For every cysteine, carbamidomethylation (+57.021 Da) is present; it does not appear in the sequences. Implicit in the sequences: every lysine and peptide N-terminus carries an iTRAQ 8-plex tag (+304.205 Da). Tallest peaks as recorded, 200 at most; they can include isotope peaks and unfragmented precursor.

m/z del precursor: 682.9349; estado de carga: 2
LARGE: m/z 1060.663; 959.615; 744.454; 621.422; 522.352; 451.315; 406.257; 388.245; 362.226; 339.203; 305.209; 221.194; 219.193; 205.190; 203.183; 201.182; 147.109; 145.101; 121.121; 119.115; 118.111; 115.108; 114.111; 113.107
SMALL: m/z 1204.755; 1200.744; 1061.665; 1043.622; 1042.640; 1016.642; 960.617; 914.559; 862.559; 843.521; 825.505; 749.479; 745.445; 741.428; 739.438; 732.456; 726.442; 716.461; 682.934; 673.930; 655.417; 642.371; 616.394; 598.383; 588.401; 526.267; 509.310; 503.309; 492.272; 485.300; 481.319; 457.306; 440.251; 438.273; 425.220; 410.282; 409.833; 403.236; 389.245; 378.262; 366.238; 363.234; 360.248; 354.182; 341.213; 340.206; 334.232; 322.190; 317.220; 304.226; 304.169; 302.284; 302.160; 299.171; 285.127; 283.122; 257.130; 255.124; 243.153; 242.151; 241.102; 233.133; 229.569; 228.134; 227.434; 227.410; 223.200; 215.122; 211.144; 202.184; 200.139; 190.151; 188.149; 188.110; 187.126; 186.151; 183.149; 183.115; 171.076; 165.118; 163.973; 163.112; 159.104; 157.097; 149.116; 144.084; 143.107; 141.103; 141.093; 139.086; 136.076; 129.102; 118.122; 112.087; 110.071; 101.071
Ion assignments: 451.315 y1 +K, 522.352 y2 +A, 621.422 y3 +V, 749.479 y4 +Q, 862.559 y5 +L, 959.615 y6 +P, 406.257 b1 +T, 503.309 b2 +P, 616.394 b3 +L, 744.454 b4 +Q, 843.521 b5 +V, 914.559 b6 +A, 732.456 y4-NH3, 485.300 b2-H2O, 598.383 b3-H2O, 726.442 b4-H2O, 825.505 b5-H2O, 378.262 a1, 588.401 a3, 716.461 a4, 673.930 p-H2O^2+, 682.934 p^2+, 299.171 internal-QVA, 339.203 internal-PLQ, 101.071 immonium Q, 305.209 intact tag, 113.107 reporter, 114.111 reporter, 115.108 reporter, 118.111 reporter, 118.122 reporter, 119.115 reporter, 121.121 reporter, 340.206 internal-PLQ 13C, 960.617 y6 13C
Candidates:
1. TPLQVAK - confident, 99%
Molecular formula: C48[13C]14H109N15[15N]2O16; Calculated monoisotopic mass: 1363.8649 Da; Share of listed intensity explained: 65%; Backbone bonds with an ion: 6 of 6; Protein match: 26S proteasome non-ATPase regulatory subunit 10 (PSMD10, A0A452DZP0); Precursor neutral mass: 1363.855 Da; Stretches of unproven order: none

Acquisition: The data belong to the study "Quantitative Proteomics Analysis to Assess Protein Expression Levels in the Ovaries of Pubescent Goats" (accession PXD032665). The sample is from Capra hircus. Conditions of this sample: strain: Anhui white goat; material: ovary; itraq mix: prepubertal and pubertal ovaries. Protein cleavage by trypsin. Which instrument? Q Exactive HF.